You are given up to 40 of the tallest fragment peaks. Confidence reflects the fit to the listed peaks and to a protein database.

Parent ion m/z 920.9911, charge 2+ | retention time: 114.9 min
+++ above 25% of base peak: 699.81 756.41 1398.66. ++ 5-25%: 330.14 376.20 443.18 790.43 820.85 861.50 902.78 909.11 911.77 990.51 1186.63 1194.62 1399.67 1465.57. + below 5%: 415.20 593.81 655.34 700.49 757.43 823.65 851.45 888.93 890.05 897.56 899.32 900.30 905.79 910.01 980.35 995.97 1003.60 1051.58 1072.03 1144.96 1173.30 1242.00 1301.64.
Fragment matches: y1 +K(tmt) 376.20 | y5 790.43 | y6 +A 861.50 | y7 +E 990.51 | y9 +PV 1186.63 | y9^2 593.81 | y10 +D 1301.64 | y11 +P 1398.66 | y11^2 699.81 | y12^2 +I 756.41 | y13^2 +E 820.85 | b3 +TVE 330.14 | b4 +I 443.18 | b6 +PD 655.34 | b8 +PV 851.45 | b9 +E 980.35 | b10 +A 1051.58 | b14 1465.57 | a4 415.20 | y11 iso1 1399.67
Match: TVEIPDPVEAGEEVK(tmt)
Est. probability: 0.99
Molecular formula: C78[13C]4H134N17[15N]O29; Precursor error: +0.4 ppm; Share of listed intensity explained: 82%; Backbone bonds with an ion: 9 of 14; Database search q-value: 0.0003; Taxon: Homo sapiens; Observed mass: 1839.968 Da

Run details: The analysed material came from Homo sapiens. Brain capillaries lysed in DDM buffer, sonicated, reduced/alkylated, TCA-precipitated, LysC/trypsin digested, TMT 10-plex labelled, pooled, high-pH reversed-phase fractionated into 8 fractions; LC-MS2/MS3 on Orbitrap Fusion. Proteins were cut into peptides with trypsin. The mass spectrometer used was Orbitrap Fusion, with CID as the fragmentation method. The fragment scans are low resolution (about ±0.5 m/z).